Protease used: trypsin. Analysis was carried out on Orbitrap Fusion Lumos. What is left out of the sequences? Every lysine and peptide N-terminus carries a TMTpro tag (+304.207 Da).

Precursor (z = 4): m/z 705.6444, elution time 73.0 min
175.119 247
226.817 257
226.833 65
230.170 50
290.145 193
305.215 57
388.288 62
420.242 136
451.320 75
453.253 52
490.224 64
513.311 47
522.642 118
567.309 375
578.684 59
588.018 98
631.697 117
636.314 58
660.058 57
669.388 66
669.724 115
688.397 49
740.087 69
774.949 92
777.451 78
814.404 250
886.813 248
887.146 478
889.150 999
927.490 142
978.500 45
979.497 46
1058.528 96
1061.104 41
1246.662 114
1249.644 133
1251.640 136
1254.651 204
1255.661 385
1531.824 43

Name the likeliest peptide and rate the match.
DESIRLDKPVMLGGPLAEDR
How sure: very strong

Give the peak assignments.
y1 175.119, y2 290.145, tag ion 305.215, b1 420.242, b5++ 453.253, y4 490.224, b8+++ 522.642, b7++ 567.309, b10+++ 588.018, b11+++ 631.697, b3 636.314, b12+++ 669.388, b12+++ isotope 669.724, b13+++ 688.397, b8-NH3++ 774.949, b16+++ 777.451, y8 814.404, y9 927.490, y10 1058.528, y12 1254.651